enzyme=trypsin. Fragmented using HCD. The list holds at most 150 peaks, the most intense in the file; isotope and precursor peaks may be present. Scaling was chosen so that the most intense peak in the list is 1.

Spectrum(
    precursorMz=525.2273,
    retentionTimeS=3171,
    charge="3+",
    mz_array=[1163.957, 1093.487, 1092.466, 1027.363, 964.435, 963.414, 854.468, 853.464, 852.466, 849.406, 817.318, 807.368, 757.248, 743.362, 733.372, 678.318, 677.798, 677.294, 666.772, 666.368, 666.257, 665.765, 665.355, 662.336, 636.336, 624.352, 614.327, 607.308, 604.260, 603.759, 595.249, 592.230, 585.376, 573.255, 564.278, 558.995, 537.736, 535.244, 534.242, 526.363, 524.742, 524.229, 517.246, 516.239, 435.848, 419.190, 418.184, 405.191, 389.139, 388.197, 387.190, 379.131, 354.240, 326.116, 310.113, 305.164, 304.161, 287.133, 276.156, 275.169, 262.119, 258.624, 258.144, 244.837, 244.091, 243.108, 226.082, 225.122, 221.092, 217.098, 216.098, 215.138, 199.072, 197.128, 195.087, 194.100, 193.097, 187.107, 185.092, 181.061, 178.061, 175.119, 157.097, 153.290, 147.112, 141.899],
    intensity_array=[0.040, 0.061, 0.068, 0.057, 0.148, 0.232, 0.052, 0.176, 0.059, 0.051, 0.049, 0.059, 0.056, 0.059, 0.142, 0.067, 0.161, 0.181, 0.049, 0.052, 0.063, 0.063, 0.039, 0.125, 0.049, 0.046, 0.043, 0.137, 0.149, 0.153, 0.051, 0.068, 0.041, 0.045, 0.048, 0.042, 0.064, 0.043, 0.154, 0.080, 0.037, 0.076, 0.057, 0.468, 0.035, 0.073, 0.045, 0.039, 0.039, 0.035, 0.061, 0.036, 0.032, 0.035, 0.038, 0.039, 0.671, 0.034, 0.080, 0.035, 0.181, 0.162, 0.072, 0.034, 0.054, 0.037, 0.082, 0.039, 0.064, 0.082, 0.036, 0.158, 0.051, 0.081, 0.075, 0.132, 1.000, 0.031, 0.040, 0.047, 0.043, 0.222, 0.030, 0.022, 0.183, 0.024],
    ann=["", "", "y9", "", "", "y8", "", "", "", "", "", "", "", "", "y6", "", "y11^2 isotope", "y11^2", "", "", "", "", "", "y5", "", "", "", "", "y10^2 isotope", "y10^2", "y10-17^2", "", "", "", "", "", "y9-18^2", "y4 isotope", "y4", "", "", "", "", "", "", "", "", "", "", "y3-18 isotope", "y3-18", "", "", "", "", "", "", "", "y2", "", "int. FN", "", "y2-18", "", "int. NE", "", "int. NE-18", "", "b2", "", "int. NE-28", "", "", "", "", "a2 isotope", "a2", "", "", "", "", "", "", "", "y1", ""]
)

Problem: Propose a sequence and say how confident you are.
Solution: {"GYFNEDDAKEEEK": 0.99}

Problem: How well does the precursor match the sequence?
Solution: theoretical_mz=525.2266; error=+1.3 ppm.

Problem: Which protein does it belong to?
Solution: Aminopeptidase (B9G79_14695, A0A1Z3NB74, Bdellovibrio bacteriovorus), residues 120 to 132.

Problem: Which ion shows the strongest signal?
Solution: m/z 193.097 is due to a2, that is, the first 2 residues (GY), charge 1+, minus CO.